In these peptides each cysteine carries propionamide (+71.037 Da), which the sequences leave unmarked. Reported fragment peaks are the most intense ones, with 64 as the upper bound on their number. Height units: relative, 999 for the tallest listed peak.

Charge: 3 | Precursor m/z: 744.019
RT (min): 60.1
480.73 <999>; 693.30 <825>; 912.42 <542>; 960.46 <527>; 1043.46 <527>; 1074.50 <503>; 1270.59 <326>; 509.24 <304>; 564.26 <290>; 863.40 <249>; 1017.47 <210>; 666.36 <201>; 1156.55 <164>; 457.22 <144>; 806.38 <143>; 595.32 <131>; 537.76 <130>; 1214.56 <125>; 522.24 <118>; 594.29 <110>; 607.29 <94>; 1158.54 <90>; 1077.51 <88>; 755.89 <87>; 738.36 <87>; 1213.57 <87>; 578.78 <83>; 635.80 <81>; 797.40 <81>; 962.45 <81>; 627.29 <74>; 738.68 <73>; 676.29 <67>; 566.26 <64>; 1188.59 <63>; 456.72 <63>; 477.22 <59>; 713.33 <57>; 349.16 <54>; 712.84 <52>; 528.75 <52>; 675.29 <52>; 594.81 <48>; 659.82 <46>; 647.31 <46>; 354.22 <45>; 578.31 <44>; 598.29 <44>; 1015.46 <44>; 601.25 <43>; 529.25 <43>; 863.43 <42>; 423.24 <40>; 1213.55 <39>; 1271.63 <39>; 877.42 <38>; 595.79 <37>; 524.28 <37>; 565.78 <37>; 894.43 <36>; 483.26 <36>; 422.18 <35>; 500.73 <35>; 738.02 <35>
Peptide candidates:
  TAIHTAAMDMLGGPGIESQCR (very high)
PTMs: only the fixed ones | Formula: C91H152N28O31S3 | Cleavages seen: 16 of 20 | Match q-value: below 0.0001 | Organism: Homo sapiens
Marked peaks:
m/z 349.16: y2+
m/z 477.22: y3+
m/z 564.26: y4+
m/z 693.30: y5+
m/z 806.38: y6+
m/z 863.40: y7+
m/z 960.46: y8+
m/z 480.73: y8++
m/z 1017.47: y9+
m/z 509.24: y9++
m/z 1074.50: y10+
m/z 537.76: y10++
m/z 594.29: y11++
m/z 659.82: y12++
m/z 423.24: b4+
m/z 524.28: b5+
m/z 595.32: b6+
m/z 666.36: b7+
m/z 797.40: b8+
m/z 912.42: b9+
m/z 456.72: b9++
m/z 1043.46: b10+
m/z 522.24: b10++
m/z 1156.55: b11+
m/z 578.78: b11++
m/z 1213.57: b12+
m/z 607.29: b12++
m/z 1270.59: b13+
m/z 635.80: b13++
m/z 712.84: b15++
m/z 877.42: b18++
m/z 675.29: y5-H2O+
m/z 500.73: y9-NH3++
m/z 528.75: y10-H2O++
m/z 529.25: y10-NH3++
m/z 894.43: b9-H2O+
m/z 598.29: b12-H2O++
m/z 738.02: p-H2O+++
m/z 738.36: p-NH3+++
m/z 713.33: b15++ isotope

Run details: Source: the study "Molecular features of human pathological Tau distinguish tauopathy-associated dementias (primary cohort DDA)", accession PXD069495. The biological material was derived from Homo sapiens. Sample details: material: cerebral cortex; clinical group: Alzheimer disease; extract: sarkosyl-insoluble fraction. Cleaved with trypsin. Instrument of acquisition: timsTOF Pro.